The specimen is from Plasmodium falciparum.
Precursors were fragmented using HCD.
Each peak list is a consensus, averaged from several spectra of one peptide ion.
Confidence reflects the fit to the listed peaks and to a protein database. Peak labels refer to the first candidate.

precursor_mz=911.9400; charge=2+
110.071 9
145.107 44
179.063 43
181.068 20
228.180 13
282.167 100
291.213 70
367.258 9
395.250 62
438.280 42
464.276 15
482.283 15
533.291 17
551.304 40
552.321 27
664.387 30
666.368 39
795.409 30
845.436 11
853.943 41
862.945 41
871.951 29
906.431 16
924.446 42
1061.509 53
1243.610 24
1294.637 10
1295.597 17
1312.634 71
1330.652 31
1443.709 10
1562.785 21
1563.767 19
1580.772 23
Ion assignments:
110.071,immonium H
145.107,intact tag
282.167,b_1
291.213,y_1
367.258,a_2
395.250,b_2
438.280,y_2
464.276,b_3-H2O
482.283,b_3
551.304,b_4-H3PO4
552.321,y_3
664.387,b_5-H3PO4
666.368,y_4
795.409,y_5
862.945,precursor-H3PO4^2
906.431,y_6-H2O
924.446,y_6
1061.509,y_7
1243.610,y_9-H3PO4
1330.652,y_10-H3PO4
1443.709,y_11-H3PO4
Rank 1: (+144.10)-HISS(+79.97)IHEENNFK(+144.10)
Conf.: 0.98
Other contenders: none
Modified residues: an iTRAQ 4-plex tag on the N-terminus, phosphorylation on S4 and an iTRAQ 4-plex tag on K12 | Monoisotopic mass: 1821.8654 Da | Intensity explained: 69% | Backbone bonds with an ion: 10 of 11